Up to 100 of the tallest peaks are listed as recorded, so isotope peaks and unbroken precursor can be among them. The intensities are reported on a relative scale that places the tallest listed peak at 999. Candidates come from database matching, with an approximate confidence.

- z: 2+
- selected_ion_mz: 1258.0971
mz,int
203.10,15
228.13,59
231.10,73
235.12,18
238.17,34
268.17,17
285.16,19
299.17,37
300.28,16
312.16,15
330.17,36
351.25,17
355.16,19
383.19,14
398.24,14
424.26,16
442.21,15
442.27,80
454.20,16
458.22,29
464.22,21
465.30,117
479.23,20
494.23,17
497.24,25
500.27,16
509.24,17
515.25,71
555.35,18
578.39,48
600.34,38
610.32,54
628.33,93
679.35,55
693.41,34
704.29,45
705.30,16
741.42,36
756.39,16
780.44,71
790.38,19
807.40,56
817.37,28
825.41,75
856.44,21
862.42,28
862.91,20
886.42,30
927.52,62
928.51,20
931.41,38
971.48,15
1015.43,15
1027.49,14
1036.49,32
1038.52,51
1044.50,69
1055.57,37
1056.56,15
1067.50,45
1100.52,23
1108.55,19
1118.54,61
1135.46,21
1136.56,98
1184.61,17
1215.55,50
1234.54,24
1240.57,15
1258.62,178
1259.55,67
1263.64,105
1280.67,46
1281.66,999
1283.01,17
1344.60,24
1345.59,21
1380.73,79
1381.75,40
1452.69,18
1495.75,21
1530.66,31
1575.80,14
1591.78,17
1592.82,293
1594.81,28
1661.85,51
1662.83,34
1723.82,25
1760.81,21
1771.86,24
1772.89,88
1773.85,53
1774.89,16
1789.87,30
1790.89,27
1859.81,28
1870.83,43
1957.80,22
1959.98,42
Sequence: TEVQGIQS(+79.97)PDVPEQFSDINLSK(+4.03)
Conf.: 99%
Modified residues: phosphorylation on S8 and a SILAC label on K22
Elemental formula: C105H164[2H]4N27O42P
Theoretical neutral mass: 2514.1829 Da
Share of listed intensity explained: 56%
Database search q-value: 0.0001
Neutral mass: 2514.180 Da
Peak annotations:
203.10 → a2
228.13 → internal VQ
231.10 → b2
238.17 → y2
285.16 → internal VQG
299.17 → internal QGI
312.16 → b3-H2O
330.17 → b3
351.25 → y3
355.16 → internal PEQ
398.24 → internal VQGI
458.22 → b4
465.30 → y4
497.24 → b5-H2O
515.25 → b5
578.39 → y5
600.34 → a6
610.32 → b6-H2O
628.33 → b6
693.41 → y6
704.29 → internal PEQFSD
756.39 → b7
780.44 → y7
825.41 → b8-H3PO4
1055.57 → y9
1135.46 → b10
1136.56 → b11-H3PO4
1184.61 → y10
1234.54 → b11
1281.66 → y11
1380.73 → y12
1381.75 → y12 13C
1495.75 → y13
1592.82 → y14
1870.83 → y16-NH3

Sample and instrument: The sample originates from Homo sapiens. The proteins had been digested by trypsin. The instrument in this experiment was Q Exactive HF-X. Fragment peaks have been charge-reduced to 1+ wherever their charge could be determined.